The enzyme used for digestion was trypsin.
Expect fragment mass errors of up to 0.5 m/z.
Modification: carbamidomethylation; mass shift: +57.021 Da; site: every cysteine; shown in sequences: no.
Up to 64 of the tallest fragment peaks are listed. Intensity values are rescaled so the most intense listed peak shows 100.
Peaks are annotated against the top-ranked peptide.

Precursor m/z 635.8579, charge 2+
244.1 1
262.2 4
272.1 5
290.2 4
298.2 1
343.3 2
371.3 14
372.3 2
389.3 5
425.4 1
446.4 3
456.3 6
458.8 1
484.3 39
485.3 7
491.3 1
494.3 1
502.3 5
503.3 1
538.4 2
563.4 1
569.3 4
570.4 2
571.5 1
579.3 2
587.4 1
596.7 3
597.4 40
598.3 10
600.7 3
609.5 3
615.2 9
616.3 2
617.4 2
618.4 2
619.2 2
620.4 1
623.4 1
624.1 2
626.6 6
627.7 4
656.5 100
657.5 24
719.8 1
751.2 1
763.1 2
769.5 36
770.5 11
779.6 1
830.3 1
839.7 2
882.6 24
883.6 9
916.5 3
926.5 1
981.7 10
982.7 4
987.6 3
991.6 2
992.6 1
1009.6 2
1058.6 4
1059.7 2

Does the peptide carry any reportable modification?
No modifications to list.

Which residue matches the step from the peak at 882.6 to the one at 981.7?
A residue mass of 99.1, that of valine (V), matches the observed gap of 99.1.

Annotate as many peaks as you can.
y6	656.5
b5-18	597.4
b4-18	484.3
y7	769.5
y8	882.6
y6 13C	657.5
b3-18	371.3
y7 13C	770.5
b5-18 13C	598.3
y9	981.7
y8 13C	883.6
b5	615.2
b2-18	272.1
b4	502.3
b3	389.3
y9 13C	982.7
y2	262.2
b2	290.2
y4	446.4
b5 13C	616.3
b9	1009.6
b9-18	991.6
b3-18 13C	372.3
b4 13C	503.3
b9-18 13C	992.6

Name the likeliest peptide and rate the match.
ECVIIPIAIDK (99%)